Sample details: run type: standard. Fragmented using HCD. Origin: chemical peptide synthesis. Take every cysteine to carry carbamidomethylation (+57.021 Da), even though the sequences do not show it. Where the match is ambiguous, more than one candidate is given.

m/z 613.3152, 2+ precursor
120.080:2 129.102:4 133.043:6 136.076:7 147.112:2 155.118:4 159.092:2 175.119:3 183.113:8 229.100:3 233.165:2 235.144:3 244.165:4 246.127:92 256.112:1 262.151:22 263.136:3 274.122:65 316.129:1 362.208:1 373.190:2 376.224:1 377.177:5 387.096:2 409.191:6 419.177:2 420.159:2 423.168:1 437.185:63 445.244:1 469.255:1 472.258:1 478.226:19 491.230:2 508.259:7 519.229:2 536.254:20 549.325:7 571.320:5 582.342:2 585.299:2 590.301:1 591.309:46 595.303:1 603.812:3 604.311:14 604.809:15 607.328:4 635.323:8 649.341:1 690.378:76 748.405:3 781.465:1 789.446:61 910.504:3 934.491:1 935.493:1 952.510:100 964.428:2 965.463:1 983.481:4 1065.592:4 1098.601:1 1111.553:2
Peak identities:
133.043,a1
136.076,Y immonium
175.119,y1
246.127,a2
256.112,b2-H2O
262.151,y2
274.122,b2
362.208,internal-YVV
376.224,internal-LYV
377.177,y3
409.191,a3
419.177,b3-H2O
437.185,b3
478.226,y4
508.259,a4
536.254,b4
591.309,y5
604.311,prec-H2O^2
604.809,prec-H2O^2 isotope
607.328,a5
635.323,b5
690.378,y6
748.405,b6
789.446,y7
934.491,y8-H2O
935.493,y8-H2O isotope
952.510,y8
1065.592,y9
First choice: CLYVVLTDSR (secure, 99%)
Modifications: only the fixed ones
Mass error: -1.2 ppm
Share of listed intensity explained: 88%
Residues whose order the peaks leave open: none